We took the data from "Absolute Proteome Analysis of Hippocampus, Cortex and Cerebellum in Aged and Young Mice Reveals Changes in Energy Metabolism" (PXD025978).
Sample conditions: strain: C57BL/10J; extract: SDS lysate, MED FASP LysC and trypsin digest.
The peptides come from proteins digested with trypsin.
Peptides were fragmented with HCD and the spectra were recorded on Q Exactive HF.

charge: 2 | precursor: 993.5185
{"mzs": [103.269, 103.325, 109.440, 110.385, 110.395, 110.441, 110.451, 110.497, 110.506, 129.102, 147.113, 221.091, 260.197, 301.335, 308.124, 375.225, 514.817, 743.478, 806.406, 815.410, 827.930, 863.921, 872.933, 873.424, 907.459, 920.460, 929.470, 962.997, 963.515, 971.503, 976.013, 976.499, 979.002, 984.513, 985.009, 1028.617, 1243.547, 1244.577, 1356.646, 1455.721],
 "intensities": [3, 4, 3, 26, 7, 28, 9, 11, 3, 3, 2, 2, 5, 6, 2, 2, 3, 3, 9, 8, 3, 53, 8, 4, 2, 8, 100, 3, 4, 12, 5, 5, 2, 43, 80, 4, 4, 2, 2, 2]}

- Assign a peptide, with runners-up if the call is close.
  GYSFTTTAEREIVRDIK - very strong

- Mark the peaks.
  147.113 y1, 260.197 y2, 375.225 y3, 743.478 y6, 1028.617 y8, 514.817 y8++, 221.091 b2, 308.124 b3, 1243.547 b11, 1356.646 b12, 1455.721 b13, 806.406 b14++, 863.921 b15++, 920.460 b16++, 129.102 y1-H2O, 984.513 p-H2O++, 985.009 p-NH3++

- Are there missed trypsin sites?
  2 missed, following R10 and R14.

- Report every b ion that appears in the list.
  b2, b3, b11, b12, b13, b14, b15 and b16.